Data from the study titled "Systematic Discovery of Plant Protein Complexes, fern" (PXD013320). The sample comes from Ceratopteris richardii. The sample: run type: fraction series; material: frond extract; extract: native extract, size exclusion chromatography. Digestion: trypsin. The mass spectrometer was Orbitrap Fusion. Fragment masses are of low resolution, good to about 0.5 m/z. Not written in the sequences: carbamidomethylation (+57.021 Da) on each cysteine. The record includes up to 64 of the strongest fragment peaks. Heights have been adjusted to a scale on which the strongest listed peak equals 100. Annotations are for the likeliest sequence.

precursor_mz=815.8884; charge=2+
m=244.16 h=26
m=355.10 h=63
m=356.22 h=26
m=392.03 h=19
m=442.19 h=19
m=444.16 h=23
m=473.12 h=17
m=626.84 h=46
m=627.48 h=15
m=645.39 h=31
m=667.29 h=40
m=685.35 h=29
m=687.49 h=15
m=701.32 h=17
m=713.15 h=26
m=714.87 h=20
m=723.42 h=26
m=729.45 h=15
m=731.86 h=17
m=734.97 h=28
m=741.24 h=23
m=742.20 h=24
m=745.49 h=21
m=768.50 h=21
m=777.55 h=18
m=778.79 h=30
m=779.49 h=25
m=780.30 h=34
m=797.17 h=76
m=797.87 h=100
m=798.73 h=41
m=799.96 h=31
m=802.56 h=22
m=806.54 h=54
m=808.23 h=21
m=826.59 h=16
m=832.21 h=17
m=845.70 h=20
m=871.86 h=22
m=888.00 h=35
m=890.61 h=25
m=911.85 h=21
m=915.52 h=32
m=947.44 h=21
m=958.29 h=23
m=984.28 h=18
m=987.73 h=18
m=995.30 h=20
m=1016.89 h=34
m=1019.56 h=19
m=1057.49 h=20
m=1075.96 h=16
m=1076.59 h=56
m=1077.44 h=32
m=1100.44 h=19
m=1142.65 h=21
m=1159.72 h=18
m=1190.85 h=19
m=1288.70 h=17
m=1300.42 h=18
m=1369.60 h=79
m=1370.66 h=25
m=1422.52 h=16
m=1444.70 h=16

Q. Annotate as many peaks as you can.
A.
| m/z | ion |
|---|---|
| 244.16 | y2 |
| 444.16 | y4 |
| 890.61 | y8 |
| 1019.56 | y9 |
| 1076.59 | y10 |
| 442.19 | b3 |
| 741.24 | b6 |
| 1100.44 | b9 |
| 1288.70 | b11 |
| 627.48 | y6-NH3 |
| 723.42 | b6-H2O |
| 1369.60 | b12-H2O |
| 806.54 | precursor-H2O++ |
| 1077.44 | y10 isotope |
| 1370.66 | b12-H2O isotope |

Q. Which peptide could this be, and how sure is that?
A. {"DYYIGEMDLSTVPK": "firm"}

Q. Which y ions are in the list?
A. y2, y4, y8, y9 and y10.

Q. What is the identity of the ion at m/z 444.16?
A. At m/z 444.16 the ion is y4, which denotes the last 4 residues (TVPK), charge 1+.

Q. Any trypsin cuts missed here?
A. Zero missed sites.